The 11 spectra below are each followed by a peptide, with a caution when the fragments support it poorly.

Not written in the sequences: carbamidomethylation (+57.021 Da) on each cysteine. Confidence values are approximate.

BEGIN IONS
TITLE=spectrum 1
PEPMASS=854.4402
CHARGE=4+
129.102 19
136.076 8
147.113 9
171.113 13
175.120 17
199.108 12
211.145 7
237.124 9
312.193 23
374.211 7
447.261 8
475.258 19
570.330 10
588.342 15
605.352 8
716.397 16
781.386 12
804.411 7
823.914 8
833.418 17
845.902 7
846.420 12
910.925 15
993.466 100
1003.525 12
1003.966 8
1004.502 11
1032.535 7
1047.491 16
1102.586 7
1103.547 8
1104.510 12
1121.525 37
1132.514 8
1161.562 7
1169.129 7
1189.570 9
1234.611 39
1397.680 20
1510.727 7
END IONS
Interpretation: ERESFLAPSSGVQPTLAM(ox)PNIAVGQNVTVTER (confidence 0.60)
Precursor neutral mass: 3413.732 Da
Ion assignments: y1 at 175.120; y9 at 1003.525; y10 at 1102.586; b7 at 833.418; b11 at 1161.562

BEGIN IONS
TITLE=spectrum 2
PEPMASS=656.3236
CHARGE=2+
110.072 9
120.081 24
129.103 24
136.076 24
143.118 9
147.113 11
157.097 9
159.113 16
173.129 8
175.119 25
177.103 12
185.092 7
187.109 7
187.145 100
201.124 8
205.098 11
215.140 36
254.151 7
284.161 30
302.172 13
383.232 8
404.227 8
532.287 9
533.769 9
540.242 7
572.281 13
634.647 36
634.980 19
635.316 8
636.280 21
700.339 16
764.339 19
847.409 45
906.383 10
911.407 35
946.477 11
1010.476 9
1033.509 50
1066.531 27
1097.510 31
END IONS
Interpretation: TLSVFQAM(ox)ENR (confidence 0.99)
Elemental formula: C55H90N16O19S
Theoretical neutral mass: 1310.6289 Da
Protein: Isoform 3 of Dystonin (DST, Q03001-3)
Location: 2224-2234
Precursor neutral mass: 1310.633 Da
Stretches of unproven order: T1-L2, A7-N10
Ion assignments: y1 at 175.119; y5 at 636.280; y6 at 764.339; y7 at 911.407; y8 at 1010.476; y9 at 1097.510; b2 at 215.140; b3 at 302.172; y5-CH4SO at 572.281; y6-CH4SO at 700.339; y7-CH4SO at 847.409; y8-CH4SO at 946.477; y9-CH4SO at 1033.509; b3-H2O at 284.161; b4-H2O at 383.232; a2 at 187.145; SV-CO internal at 159.113; LS-CO internal at 173.129; SV internal at 187.109; LS internal at 201.124; F immonium at 120.081

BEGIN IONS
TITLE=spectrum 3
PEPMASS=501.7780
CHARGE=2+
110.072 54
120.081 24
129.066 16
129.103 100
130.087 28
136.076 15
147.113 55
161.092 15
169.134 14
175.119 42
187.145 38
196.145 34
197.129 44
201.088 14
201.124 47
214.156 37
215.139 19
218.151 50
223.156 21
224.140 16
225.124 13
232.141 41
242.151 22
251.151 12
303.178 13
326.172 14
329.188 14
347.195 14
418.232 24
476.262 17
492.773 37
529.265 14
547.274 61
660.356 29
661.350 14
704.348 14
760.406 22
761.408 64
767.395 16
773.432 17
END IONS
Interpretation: QLTIEAEAK (confidence 0.99)
Elemental formula: C43H75N11O16
Theoretical neutral mass: 1001.5393 Da
Protein: Isoform 3 of Dystonin (DST, Q03001-3)
Location: 1219-1227
Precursor neutral mass: 1001.541 Da
Stretches of unproven order: Q1-L2
Ion assignments: y1 at 147.113; y2 at 218.151; y3 at 347.195; y4 at 418.232; y5 at 547.274; y6 at 660.356; y7 at 761.408; b2 at 242.151; y1-H2O at 129.103; y1-NH3 at 130.087; y2-NH3 at 201.124; y5-H2O at 529.265; b2-H2O at 224.140; b2-NH3 at 225.124; b3-NH3 at 326.172; b7-H2O at 767.395; a2 at 214.156; parent-H2O++ at 492.773; LT-CO internal at 187.145; LT-H2O internal at 197.129; EA internal at 201.088; LT internal at 215.139

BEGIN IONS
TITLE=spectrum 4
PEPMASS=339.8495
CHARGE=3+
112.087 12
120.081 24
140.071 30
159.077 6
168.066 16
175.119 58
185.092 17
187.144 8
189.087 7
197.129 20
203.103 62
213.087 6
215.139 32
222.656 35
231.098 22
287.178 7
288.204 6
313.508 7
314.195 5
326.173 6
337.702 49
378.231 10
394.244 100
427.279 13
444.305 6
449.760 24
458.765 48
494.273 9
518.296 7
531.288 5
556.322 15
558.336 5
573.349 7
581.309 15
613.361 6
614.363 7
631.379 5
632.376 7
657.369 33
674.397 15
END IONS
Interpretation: ISEDERLR (confidence 0.90)
Elemental formula: C41H72N14O16
Theoretical neutral mass: 1016.5251 Da
Protein: Unconventional myosin-XV (MYO15A, Q9UKN7)
Location: 2729-2736
Precursor neutral mass: 1016.527 Da
Stretches of unproven order: I1-D4
Ion assignments: y1 at 175.119; y2 at 288.204; y3 at 444.305; y3++ at 222.656; y4 at 573.349; y4++ at 287.178; y3-NH3 at 427.279; y4-NH3 at 556.322; R-NH3 immonium at 112.087

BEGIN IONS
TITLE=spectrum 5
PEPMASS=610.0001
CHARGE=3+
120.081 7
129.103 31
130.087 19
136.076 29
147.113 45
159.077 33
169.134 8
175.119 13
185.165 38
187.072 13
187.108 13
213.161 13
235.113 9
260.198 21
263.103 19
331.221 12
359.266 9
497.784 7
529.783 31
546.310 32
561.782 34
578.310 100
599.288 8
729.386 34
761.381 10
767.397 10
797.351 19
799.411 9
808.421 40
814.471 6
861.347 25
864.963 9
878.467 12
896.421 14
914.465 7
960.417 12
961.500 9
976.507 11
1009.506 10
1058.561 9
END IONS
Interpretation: VLGTPVETIELTEDRR (confidence 0.90)
Elemental formula: C78H134N22O28
Theoretical neutral mass: 1826.9738 Da
Protein: Multifunctional protein CAD (CAD, P27708)
Location: 501-516
Precursor neutral mass: 1826.978 Da
Stretches of unproven order: G3-T4, P5-D14
Ion assignments: y1 at 175.119; y2 at 331.221; y12++ at 729.386; y14++ at 808.421; y15++ at 864.963; b2 at 213.161; y14-H2O++ at 799.411; a2 at 185.165

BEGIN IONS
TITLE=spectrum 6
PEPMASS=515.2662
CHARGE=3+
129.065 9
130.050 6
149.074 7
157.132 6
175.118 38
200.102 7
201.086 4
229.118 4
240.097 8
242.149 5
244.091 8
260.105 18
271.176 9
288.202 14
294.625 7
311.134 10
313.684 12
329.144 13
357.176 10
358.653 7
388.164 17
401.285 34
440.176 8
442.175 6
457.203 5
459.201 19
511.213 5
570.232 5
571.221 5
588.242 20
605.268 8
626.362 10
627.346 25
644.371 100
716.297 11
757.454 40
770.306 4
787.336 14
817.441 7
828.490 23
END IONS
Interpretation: MQQAEQALQDILR (confidence 0.90)
Elemental formula: C64H110N20O22S
Theoretical neutral mass: 1542.7824 Da
Protein: Laminin subunit gamma-2 (LAMC2, Q13753)
Location: 653-665
Precursor neutral mass: 1542.777 Da
Stretches of unproven order: M1-Q2, Q9-D10
Ion assignments: y1 at 175.118; y2 at 288.202; y3 at 401.285; y5 at 644.371; y6 at 757.454; y7 at 828.490; b2 at 260.105; b3 at 388.164; b4 at 459.201; b5 at 588.242; b6 at 716.297; b7 at 787.336; y2-NH3 at 271.176; y5-H2O at 626.362; y5-NH3 at 627.346; y5-H2O++ at 313.684; b4-NH3 at 442.175; b5-H2O at 570.232; b5-NH3 at 571.221; b7-NH3 at 770.306; QA internal at 200.102; AE internal at 201.086; DI internal at 229.118; LQ internal at 242.149; QD internal at 244.091; QAE-H2O internal at 311.134; QAE internal at 329.144; LQD internal at 357.176; QQAE internal at 457.203

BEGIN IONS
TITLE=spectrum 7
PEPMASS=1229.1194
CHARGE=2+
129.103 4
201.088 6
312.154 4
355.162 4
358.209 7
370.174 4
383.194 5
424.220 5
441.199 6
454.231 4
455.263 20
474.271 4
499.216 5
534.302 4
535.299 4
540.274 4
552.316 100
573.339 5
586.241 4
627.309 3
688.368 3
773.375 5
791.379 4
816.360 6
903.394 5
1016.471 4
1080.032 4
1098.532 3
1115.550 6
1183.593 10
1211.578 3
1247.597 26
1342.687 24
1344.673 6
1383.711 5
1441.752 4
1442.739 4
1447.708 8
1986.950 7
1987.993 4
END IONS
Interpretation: VISPTGNEAM(ox)VPSVCFTVPPPNK (confidence 0.60)
Precursor neutral mass: 2456.224 Da
Ion assignments: y3 at 358.209; y4 at 455.263; y5 at 552.316; y12 at 1342.687; y13 at 1441.752; b10 at 1016.471; b11 at 1115.550; y1-H2O at 129.103; EA internal at 201.088; PTGN internal at 370.174; PTGNE internal at 499.216

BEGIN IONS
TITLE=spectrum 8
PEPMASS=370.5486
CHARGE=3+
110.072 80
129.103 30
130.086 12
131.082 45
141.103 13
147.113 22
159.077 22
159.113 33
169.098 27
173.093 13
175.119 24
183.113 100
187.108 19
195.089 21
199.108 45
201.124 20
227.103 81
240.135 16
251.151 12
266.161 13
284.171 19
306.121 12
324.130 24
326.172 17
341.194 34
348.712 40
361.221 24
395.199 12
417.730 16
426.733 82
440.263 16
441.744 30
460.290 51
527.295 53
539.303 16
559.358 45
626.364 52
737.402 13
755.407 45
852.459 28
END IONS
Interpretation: KVQDELHLK (confidence 0.85)
Elemental formula: C49H84N14O15
Theoretical neutral mass: 1108.6241 Da
Protein: Isoform 3 of Dystonin (DST, Q03001-3)
Location: 1718-1726
Precursor neutral mass: 1108.624 Da
Stretches of unproven order: K1-V2, Q3-L8
Ion assignments: y1 at 147.113; y7++ at 441.744; y1-H2O at 129.103; y1-NH3 at 130.086; H immonium at 110.072

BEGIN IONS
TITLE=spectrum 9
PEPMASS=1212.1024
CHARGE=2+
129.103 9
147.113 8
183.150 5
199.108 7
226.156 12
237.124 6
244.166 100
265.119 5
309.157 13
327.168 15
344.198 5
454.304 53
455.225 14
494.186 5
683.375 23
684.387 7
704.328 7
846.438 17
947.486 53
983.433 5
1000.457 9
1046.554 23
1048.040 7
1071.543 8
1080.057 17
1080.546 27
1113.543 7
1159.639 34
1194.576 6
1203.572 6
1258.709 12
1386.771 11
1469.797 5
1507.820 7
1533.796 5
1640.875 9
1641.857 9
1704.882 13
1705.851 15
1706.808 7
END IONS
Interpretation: YTPTQQGNM(ox)QVLVTYGGDPIPK (confidence 0.99)
Elemental formula: C107H167N27O35S
Theoretical neutral mass: 2422.1839 Da
Protein: Filamin-B (FLNB, O75369)
Location: 910-931
Precursor neutral mass: 2422.190 Da
Stretches of unproven order: Y1-T2, P3-Q6, G7-N8, G16-D18, P19-I20
Ion assignments: y1 at 147.113; y2 at 244.166; y4 at 454.304; y7 at 683.375; y8 at 846.438; y9 at 947.486; y10 at 1046.554; y11 at 1159.639; y12 at 1258.709; y13 at 1386.771; y14 at 1533.796; y16 at 1704.882; y20++ at 1080.057; b2 at 265.119; y1-H2O at 129.103; y2-H2O at 226.156; y14-CH4SO at 1469.797; y16-CH4SO at 1640.875; y20-NH3++ at 1071.543; a2 at 237.124; TP internal at 199.108; PTQ-H2O internal at 309.157; PTQ internal at 327.168; PTQQ internal at 455.225

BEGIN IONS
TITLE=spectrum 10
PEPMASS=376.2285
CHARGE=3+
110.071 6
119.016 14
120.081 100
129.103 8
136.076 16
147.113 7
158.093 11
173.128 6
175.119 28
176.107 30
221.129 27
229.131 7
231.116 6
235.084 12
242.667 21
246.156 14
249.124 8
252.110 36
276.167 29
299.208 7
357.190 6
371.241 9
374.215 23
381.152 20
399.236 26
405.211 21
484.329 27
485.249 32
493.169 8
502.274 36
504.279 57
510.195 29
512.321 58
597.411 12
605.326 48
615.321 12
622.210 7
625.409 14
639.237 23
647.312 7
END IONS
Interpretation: IRELIQQAR (confidence 0.99)
Elemental formula: C48H87N17O14
Theoretical neutral mass: 1125.6618 Da
Protein: Laminin subunit alpha-3 (LAMA3, Q16787)
Location: 2373-2381
Precursor neutral mass: 1125.664 Da
Stretches of unproven order: I1-E3
Ion assignments: y1 at 175.119; y2 at 246.156; y3 at 374.215; y4 at 502.274; b3 at 399.236; b4 at 512.321; b5 at 625.409; y1-NH3 at 158.093; y2-NH3 at 229.131; y3-NH3 at 357.190; y4-NH3 at 485.249; a3 at 371.241; a4 at 484.329; a5 at 597.411

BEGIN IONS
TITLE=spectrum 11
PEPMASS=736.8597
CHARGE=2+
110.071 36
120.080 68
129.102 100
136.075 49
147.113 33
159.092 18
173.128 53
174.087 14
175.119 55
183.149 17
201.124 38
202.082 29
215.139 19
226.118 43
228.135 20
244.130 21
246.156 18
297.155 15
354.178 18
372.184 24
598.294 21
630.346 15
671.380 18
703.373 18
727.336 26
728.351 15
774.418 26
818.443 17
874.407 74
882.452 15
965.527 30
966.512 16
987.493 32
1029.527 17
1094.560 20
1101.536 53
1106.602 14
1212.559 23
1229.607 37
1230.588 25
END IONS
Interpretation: DKQNIFEFFER (confidence 0.90)
Elemental formula: C68H97N17O20
Theoretical neutral mass: 1471.7096 Da
Protein: CCAAT/enhancer-binding protein zeta (CEBPZ, Q03701)
Location: 162-172
Precursor neutral mass: 1471.705 Da
Stretches of unproven order: D1-K2, F8-E10
Ion assignments: y1 at 175.119; y4 at 598.294; y5 at 727.336; y6 at 874.407; y7 at 987.493; y8 at 1101.536; y9 at 1229.607; b2 at 244.130; b3 at 372.184; y9-NH3 at 1212.559; b2-H2O at 226.118; b3-H2O at 354.178; parent-NH3++ at 728.351; NI internal at 228.135; F immonium at 120.080

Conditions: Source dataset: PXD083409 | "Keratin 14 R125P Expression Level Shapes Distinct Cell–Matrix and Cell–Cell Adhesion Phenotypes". Taxon: Homo sapiens. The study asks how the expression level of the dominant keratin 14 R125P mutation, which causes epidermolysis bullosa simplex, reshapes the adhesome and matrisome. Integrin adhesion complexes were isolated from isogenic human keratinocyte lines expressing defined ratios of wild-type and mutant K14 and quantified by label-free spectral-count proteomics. Peptides were generated by digestion with trypsin. Acquisition instrument: Q Exactive HF.